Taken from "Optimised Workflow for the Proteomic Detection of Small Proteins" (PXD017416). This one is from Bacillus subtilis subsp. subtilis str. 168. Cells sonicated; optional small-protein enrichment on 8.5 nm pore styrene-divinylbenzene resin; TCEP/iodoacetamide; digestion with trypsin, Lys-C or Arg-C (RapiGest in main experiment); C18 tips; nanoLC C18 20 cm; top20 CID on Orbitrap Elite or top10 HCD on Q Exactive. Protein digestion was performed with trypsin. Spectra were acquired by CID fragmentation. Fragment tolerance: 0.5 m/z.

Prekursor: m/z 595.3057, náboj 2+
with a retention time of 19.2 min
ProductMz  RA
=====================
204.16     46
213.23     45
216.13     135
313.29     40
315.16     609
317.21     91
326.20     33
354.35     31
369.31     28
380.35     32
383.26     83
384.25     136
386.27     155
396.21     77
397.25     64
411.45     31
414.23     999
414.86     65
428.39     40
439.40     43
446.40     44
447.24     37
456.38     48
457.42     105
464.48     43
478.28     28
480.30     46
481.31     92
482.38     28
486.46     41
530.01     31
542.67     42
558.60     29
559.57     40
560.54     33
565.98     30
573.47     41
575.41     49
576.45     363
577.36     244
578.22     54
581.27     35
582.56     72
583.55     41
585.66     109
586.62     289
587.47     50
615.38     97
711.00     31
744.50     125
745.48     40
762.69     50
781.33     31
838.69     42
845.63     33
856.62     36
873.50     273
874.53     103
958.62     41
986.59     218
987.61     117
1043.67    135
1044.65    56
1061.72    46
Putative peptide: RDLTEEELGK
P(correct): 0.99
Modified residues: none | Elemental formula: C49H84N14O20 | Monoisotopic mass: 1188.5986 Da | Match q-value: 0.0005 | Source protein: Small ribosomal subunit protein uS13 (rpsM, P20282) | Measured neutral mass: 1188.597 Da | Stretches of unproven order: R1-T4
Peaks accounted for: 204.16 is y2, 317.21 is y3, 428.39 is y4-H2O, 446.40 is y4, 486.46 is b4, 575.41 is y5, 586.62 is prec-H2O(2+), 615.38 is b5, 744.50 is b6, 745.48 is b6 isotope, 873.50 is b7, 874.53 is b7 isotope, 958.62 is a8, 986.59 is b8, 987.61 is b8 isotope, 1043.67 is b9, 1044.65 is b9 isotope